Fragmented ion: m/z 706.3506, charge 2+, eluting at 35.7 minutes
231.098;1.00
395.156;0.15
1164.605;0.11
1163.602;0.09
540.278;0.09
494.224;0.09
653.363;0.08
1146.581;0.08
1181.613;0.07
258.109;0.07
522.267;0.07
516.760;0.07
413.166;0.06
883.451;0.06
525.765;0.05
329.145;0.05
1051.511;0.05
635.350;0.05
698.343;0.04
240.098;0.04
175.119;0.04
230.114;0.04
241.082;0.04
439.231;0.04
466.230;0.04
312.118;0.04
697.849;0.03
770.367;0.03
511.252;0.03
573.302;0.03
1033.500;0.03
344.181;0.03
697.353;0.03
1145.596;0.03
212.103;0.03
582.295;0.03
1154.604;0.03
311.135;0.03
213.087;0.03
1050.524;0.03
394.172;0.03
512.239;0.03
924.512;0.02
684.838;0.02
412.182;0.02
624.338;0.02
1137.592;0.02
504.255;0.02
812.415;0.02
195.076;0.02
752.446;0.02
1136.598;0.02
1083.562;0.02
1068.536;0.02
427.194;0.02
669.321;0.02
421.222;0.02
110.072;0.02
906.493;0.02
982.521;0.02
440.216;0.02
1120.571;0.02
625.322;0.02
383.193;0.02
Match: QEATVLTSHTLPD (90%)
Mods: none; Elemental formula: C60H98N16O23; Theoretical neutral mass: 1410.6991 Da; Precursor mass error: -8.8 ppm; Explained intensity: 67%; Backbone bonds with an ion: 8 of 12; Species: Homo sapiens
Explained peaks:
| m/z | ion |
|---|---|
| 231.10 | y2 |
| 1164.61 | b11-H2O+i |
| 1163.60 | b11-H2O |
| 1181.61 | b11 |
| 258.11 | b2 |
| 413.17 | b4-NH3 |
| 883.45 | y8 |
| 525.77 | b10-H2O(2+) |
| 329.15 | b3 |
| 1051.51 | b10-NH3 |
| 240.10 | b2-H2O |
| 230.11 | a2 |
| 241.08 | b2-NH3 |
| 439.23 | internal LTSH |
| 312.12 | b3-NH3 |
| 697.85 | precursor-NH3(2+) |
| 770.37 | y7 |
| 511.25 | b5-H2O |
| 344.18 | y3 |
| 697.35 | precursor-H2O(2+) |
| 1154.60 | y11 |
| 311.14 | b3-H2O |
| 213.09 | y2-H2O |
| 1050.52 | b10-H2O |
| 512.24 | b5-NH3 |
| 412.18 | b4-H2O |
| 624.34 | b6-H2O |
| 1137.59 | y11-H2O+i |
| 812.42 | b8-H2O |
| 1136.60 | y11-H2O |
| 1083.56 | y10 |
| 1068.54 | b10 |
| 427.19 | internal TSHT |
| 669.32 | y6 |
| 110.07 | immonium H |
| 982.52 | y9 |
| 625.32 | b6-NH3 |

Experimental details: In terms of species, the sample is from Homo sapiens. Spectra were acquired by HCD fragmentation.